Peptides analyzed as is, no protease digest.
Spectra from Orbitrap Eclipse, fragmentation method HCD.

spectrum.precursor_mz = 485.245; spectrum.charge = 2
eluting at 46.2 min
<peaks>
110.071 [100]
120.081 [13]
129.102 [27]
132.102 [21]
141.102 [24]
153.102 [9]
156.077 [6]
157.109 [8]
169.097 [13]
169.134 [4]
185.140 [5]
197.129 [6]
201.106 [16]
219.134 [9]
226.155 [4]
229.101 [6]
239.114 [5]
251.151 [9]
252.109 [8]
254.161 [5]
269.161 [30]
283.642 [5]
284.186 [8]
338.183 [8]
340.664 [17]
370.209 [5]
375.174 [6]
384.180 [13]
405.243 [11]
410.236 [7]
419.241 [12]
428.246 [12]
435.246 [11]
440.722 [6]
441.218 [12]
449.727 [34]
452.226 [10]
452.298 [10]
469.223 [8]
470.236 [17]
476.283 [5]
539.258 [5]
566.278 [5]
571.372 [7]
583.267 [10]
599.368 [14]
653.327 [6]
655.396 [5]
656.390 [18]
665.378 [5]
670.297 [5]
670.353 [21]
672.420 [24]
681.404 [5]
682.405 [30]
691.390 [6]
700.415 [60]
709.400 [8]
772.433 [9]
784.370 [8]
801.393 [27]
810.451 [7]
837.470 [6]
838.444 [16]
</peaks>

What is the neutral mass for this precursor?
968.475 Da, obtained as 2 × (m/z − 1.00728).

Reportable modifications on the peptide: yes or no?
Modifications to report: none.

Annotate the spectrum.
110.07 → Imm-H
449.73 → y8^2
801.39 → y7
141.10 → a2
132.10 → y1
670.35 → y6
470.24 → y4
169.10 → b2
441.22 → y8-NH3^2
452.23 → y4-H2O
219.13 → y2
469.22 → int(MSLH)
338.18 → int(SLH)
784.37 → y7-NH3
653.33 → y6-NH3
440.72 → y8-H2O^2
566.28 → int(PMSLH)

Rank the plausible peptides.
APMSLHNSL
How sure: 99%
Probably co-isolated: RPVVFTHL (2+), giving b2 254.16, y2 269.16, y3 370.21, b4 452.30, b5 599.37, b6 700.42, b7 837.47